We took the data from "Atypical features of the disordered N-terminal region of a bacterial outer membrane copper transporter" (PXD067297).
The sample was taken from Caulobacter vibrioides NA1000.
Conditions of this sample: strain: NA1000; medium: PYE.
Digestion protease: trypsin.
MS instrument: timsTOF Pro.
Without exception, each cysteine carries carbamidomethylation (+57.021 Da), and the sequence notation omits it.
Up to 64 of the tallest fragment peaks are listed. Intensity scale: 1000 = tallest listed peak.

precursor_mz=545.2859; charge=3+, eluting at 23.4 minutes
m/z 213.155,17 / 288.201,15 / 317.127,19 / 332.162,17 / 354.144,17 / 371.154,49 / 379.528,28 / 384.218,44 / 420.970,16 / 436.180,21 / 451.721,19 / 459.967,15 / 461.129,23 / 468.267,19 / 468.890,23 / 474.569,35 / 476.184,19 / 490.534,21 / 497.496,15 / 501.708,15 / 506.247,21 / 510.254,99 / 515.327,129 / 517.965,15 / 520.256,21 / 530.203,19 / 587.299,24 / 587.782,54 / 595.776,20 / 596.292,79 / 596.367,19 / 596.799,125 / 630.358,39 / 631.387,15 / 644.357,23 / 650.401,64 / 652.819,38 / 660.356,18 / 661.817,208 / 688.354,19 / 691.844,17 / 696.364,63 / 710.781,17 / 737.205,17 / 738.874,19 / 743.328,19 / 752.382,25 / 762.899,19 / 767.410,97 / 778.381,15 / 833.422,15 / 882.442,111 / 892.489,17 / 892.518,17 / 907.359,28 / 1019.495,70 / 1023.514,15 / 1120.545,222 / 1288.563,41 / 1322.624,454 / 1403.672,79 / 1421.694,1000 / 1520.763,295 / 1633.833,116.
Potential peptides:
#1 IVVMATHDHDLVQR (high)
Modifications: none
Theoretical neutral mass: 1632.8406 Da
Error: -2.9 ppm
Backbone bonds with an ion: 10 of 13
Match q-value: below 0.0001
Protein: ABC-type polysaccharide/polyol phosphate transport system, ATPase component (CCNA_00670, A0A0H3C5B4)
Location: 206-219
Taxon: Caulobacter vibrioides
Order not fixed by the main ion series: L11-R14
Ions assigned:
| m/z | ion |
|---|---|
| 515.327 | y4 |
| 630.358 | y5 |
| 767.410 | y6 |
| 882.442 | y7 |
| 1019.495 | y8 |
| 510.254 | y8^2 |
| 1120.545 | y9 |
| 596.292 | y10^2 |
| 1322.624 | y11 |
| 661.817 | y11^2 |
| 1421.694 | y12 |
| 474.569 | y12^3 |
| 1520.763 | y13 |
| 587.782 | y10-NH3^2 |
| 652.819 | y11-H2O^2 |
| 1403.672 | y12-H2O |